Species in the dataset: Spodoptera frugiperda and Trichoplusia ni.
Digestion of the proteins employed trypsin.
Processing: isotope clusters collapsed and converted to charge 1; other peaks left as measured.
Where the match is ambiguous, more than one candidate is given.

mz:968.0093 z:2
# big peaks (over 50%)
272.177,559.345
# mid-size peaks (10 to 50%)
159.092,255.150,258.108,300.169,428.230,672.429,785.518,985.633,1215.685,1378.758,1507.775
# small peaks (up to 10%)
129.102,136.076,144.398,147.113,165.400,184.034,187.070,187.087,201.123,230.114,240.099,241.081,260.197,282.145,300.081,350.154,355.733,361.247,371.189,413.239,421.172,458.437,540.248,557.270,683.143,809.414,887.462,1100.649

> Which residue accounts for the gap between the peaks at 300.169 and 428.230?
Difference 128.061, in line with glutamine (Q) (residue mass 128.059).

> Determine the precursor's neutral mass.
Using (m/z − 1.00728) × 2, the mass is 1934.004 Da.

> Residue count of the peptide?
16 residues in total.

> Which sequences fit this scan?
WIQEYN(deam)DSILLPTTLK
ID confidence: 0.99

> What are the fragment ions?
129.102 [y1-H2O]; 136.076 [immonium Y]; 147.113 [y1]; 159.092 [immonium W]; 201.123 [internal SI]; 230.114 [internal QE-CO]; 240.099 [internal QE-H2O]; 258.108 [internal QE]; 260.197 [y2]; 272.177 [a2]; 300.169 [b2]; 361.247 [y3]; 371.189 [internal IQE]; 413.239 [internal LPTT]; 421.172 [internal QEY]; 428.230 [b3]; 540.248 [b4-NH3]; 557.270 [b4]; 559.345 [y5]; 672.429 [y6]; 785.518 [y7]; 809.414 [y14-H2O++]; 985.633 [y9]; 1100.649 [y10]; 1215.685 [y11]; 1378.758 [y12]; 1507.775 [y13]

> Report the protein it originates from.
Ribosomal RNA-processing protein 7 homolog A (LOC113497865, A0A7E5VZ95, Trichoplusia ni), residues 139 to 154.

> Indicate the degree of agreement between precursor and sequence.
Computed m/z 968.0091, giving +0.2 ppm error.